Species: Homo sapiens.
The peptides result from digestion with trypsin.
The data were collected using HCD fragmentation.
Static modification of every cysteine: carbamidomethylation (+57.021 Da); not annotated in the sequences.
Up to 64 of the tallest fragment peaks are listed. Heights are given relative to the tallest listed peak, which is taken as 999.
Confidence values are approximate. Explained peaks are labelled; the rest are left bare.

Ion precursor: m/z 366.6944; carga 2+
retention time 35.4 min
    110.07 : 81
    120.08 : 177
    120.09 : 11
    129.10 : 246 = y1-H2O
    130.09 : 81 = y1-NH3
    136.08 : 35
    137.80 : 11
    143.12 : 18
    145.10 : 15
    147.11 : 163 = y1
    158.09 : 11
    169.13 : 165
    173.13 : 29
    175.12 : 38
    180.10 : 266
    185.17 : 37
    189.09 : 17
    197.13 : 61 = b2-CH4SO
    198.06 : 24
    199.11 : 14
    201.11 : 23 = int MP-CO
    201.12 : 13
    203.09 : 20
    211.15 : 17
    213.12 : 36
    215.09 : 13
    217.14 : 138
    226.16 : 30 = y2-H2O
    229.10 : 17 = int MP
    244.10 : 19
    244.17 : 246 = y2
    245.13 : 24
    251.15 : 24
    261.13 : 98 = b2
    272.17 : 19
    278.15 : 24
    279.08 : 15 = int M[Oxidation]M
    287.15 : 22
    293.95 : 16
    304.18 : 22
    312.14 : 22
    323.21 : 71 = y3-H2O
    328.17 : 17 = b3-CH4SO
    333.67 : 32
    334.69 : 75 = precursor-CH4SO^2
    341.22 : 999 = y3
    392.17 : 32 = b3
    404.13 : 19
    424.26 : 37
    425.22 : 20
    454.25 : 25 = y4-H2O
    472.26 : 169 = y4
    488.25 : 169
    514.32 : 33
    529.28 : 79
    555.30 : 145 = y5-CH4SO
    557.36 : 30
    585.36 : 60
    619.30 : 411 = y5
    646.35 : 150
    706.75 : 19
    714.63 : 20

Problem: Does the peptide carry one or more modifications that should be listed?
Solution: Yes, this peptide has oxidation on M2.

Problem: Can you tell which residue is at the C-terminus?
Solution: Lysine (K)

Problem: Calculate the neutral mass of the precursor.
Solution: The calculation (m/z − 1.00728) × 2 returns 731.374 Da.

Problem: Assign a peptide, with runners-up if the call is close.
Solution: IM[Oxidation]MPPK (prob. 0.95)

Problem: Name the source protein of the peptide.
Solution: Heparan sulfate 2-O-sulfotransferase 1 (HS2ST1, Q7LGA3), residues 6 to 11.

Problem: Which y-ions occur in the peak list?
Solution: y1, y2, y3, y4 and y5.

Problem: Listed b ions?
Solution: b2 and b3.

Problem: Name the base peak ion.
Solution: m/z 341.22: y3, the last 3 residues (PPK), charge 1+.